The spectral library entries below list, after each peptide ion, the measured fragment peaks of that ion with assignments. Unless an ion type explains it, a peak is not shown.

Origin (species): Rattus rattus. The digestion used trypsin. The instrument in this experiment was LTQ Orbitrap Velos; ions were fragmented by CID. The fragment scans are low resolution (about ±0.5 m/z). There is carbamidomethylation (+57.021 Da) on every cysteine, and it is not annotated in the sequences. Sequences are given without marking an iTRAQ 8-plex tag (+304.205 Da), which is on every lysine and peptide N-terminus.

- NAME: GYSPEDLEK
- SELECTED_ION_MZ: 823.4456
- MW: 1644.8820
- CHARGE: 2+
MZ INTENSITY Annotation
362.32 0.315 b1
451.42 0.381 y1
497.35 0.259 a2
525.33 0.325 b2
580.40 0.069 y2
584.36 0.113 a3
594.40 0.255 b3-H2O
612.38 0.411 b3
613.43 0.093 b3 M+1
693.53 0.721 y3
694.53 0.159 y3 M+1
838.53 0.139 b5
935.66 0.069 b6-H2O
953.55 1.000 b6
954.58 0.399 b6 M+1
1034.65 0.598 y6
1035.70 0.229 y6 M+1
1066.61 0.161 b7
1067.74 0.067 b7 M+1
1121.66 0.361 y7
1122.63 0.167 y7 M+1
1195.61 0.320 b8
1196.59 0.152 b8 M+1
1284.65 0.112 y8
Conf.: 99%

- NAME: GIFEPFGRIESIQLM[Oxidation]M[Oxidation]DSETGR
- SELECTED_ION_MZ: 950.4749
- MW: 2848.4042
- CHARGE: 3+
MZ INTENSITY Annotation
333.26 0.158 y3
362.34 0.287 b1
447.34 0.175 a2
475.36 0.297 b2
549.30 1.000 y5
550.28 0.282 y5 M+1
622.46 0.204 b3
751.55 0.605 b4
752.54 0.213 b4 M+1
769.66 0.098 b11²⁺
890.25 0.469 b13²⁺
1071.42 0.094 y9
1151.31 0.230 b17²⁺
1188.33 0.177 y20²⁺
1322.01 0.159 b9
1322.86 0.102 b9 M+1
Conf.: 99%

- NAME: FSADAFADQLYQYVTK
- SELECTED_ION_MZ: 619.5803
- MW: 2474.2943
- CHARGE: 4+
MZ INTENSITY Annotation
398.87 0.087 b5²⁺ or y4-H2O²⁺
451.36 0.355 y1
507.89 0.145 b7²⁺
539.33 0.047 b2
552.36 1.000 y2
553.41 0.341 y2 M+1
565.39 0.032 b8²⁺
651.47 0.094 y3
652.49 0.032 y3 M+1
674.10 0.033 y8²⁺
686.07 0.311 b10²⁺
725.35 0.141 b4
726.50 0.030 b4 M+1
731.66 0.116 y9²⁺
758.10 0.123 y10-H2O²⁺
767.27 0.162 y10²⁺ or b11²⁺
796.48 0.323 b5
814.53 0.088 y4
831.61 0.138 b12²⁺ or y11-H2O²⁺
840.81 0.112 y11²⁺
913.31 0.406 b13²⁺
943.62 0.096 b6
944.56 0.033 b6 M+1
1014.59 0.055 b7
Conf.: 99%